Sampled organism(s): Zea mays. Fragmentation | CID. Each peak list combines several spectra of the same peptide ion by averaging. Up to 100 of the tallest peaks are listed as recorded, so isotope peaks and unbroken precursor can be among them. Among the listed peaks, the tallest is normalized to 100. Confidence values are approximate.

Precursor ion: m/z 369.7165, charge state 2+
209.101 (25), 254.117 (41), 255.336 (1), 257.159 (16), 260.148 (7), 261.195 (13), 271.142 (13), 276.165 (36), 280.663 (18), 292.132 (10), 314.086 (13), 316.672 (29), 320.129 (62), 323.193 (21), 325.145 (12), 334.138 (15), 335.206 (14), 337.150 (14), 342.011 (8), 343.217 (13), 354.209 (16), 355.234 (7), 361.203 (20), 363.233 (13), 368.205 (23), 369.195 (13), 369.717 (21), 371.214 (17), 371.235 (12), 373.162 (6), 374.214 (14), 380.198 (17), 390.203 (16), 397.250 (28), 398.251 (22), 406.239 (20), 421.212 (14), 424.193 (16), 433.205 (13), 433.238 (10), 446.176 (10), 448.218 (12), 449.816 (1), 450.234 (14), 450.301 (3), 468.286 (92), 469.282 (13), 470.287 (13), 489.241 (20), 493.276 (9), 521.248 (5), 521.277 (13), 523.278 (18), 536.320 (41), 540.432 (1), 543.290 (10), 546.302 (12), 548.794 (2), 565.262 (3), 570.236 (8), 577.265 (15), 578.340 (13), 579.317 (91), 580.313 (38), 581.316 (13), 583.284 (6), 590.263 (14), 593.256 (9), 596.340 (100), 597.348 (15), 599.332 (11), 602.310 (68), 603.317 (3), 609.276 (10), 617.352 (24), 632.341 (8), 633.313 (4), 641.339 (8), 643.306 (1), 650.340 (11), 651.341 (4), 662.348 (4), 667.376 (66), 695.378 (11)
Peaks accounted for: 271.14 b3 | 325.15 b4-NH3 | 361.20 precursor-NH3^2+ | 369.72 precursor^2+ | 397.25 y3 | 450.23 int. QAHL | 468.29 y4 | 469.28 y4 13C | 579.32 y5-NH3 | 580.31 y5-NH3 13C | 581.32 y5-NH3 13C2 | 596.34 y5 | 597.35 y5 13C | 650.34 y6-NH3 | 651.34 y6-NH3 13C | 667.38 y6
Shortlist:
* AAQAHLK, 98%
PTMs: none
Molecular formula: C32H55N11O9
Bonds covered: 4 of 6
Stretches of unproven order: H5-K7